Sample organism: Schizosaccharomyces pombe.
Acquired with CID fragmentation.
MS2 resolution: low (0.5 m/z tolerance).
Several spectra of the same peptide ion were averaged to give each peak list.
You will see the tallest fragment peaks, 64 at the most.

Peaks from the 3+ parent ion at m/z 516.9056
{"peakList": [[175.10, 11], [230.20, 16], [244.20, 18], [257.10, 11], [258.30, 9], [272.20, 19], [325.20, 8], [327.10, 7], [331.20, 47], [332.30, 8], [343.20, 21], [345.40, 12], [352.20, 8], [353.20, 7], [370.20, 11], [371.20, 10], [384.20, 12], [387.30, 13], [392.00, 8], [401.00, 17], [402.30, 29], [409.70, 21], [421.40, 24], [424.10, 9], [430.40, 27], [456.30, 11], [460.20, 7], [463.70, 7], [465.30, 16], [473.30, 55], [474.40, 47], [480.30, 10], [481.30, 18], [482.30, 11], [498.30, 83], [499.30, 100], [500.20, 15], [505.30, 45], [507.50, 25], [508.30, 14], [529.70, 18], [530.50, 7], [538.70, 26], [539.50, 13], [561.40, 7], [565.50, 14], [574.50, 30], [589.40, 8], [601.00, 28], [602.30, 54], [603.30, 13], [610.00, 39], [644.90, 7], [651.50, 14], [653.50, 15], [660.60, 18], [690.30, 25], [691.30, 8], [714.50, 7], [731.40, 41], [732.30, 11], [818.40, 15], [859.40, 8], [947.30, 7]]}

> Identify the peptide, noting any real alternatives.
TKDESEQEEAASPK [99%]

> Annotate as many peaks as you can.
y5 473.30, y6 602.30, y3 331.20, y7 731.40, b11^2 610.00, b10^2 574.50, y4 402.30, y8^2 430.40, b9^2 or y10^2 538.70, b6 690.30, b7^2 409.70, y2 244.20, y12^2 660.60, b8-H2O^2 465.30, b2 230.20, b7 818.40, b12^2 653.50, y6+i 603.30, y7+i 732.30, y5-NH3 or b4-H2O 456.30, y8 859.40, b6+i 691.30, b3-H2O 327.10, b5 561.40, b8 947.30